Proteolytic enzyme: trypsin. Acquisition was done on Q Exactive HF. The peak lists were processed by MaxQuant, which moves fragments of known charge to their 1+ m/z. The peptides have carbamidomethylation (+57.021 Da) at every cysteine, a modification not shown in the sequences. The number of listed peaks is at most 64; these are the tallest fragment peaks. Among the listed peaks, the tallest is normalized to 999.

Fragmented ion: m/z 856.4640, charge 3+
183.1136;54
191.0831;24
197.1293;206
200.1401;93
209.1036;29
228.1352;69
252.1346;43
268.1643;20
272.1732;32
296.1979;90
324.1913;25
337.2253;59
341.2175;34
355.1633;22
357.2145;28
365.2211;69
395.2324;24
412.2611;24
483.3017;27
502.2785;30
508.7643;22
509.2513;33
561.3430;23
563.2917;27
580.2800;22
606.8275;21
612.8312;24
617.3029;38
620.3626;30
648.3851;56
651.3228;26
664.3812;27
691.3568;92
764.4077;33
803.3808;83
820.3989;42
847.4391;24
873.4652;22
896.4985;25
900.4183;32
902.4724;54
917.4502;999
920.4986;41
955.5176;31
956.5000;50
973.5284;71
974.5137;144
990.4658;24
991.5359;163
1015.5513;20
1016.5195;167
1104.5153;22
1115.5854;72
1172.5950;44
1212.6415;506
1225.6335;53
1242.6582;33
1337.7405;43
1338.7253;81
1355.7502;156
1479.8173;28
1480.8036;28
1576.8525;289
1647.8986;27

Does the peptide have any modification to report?
Modifications to report: none.

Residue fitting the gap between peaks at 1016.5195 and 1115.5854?
gap=99.0659; residue=valine (V); residue mass=99.0684

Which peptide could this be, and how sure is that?
QVLAAGAAHTAPPGLPVVPEQYQPR (99%)

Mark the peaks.
* 197.13 = int PV
* 200.14 = a2
* 209.10 = int AH
* 228.14 = b2
* 252.13 = int PPG
* 268.16 = int PGL
* 272.17 = y2
* 296.20 = int PVV
* 324.19 = b3-NH3
* 341.22 = b3
* 355.16 = int PEQ
* 365.22 = int PPGL
* 395.23 = b4-NH3
* 412.26 = b4
* 508.76 = y8 2+
* 561.34 = int PPGLPV
* 563.29 = y4
* 606.83 = y10 2+
* 612.83 = b14-H2O 2+
* 664.38 = b8-H2O
* 691.36 = y5
* 820.40 = y6
* 900.42 = y7-NH3
* 917.45 = y7
* 920.50 = b10
* 973.53 = b11-H2O
* 974.51 = b11-NH3
* 991.54 = b11
* 1016.52 = y8
* 1115.59 = y9
* 1212.64 = y10
* 1225.63 = b14-NH3
* 1242.66 = b14
* 1337.74 = b15-H2O
* 1338.73 = b15-NH3
* 1355.75 = b15
* 1576.85 = y14
* 1647.90 = y15

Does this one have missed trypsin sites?
Missed cleavages: none.

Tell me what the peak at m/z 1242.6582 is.
For m/z 1242.6582, the assignment is b14: the first 14 residues (QVLAAGAAHTAPPG), charge 1+.

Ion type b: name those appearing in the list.
b2, b3, b4, b10, b11, b14 and b15.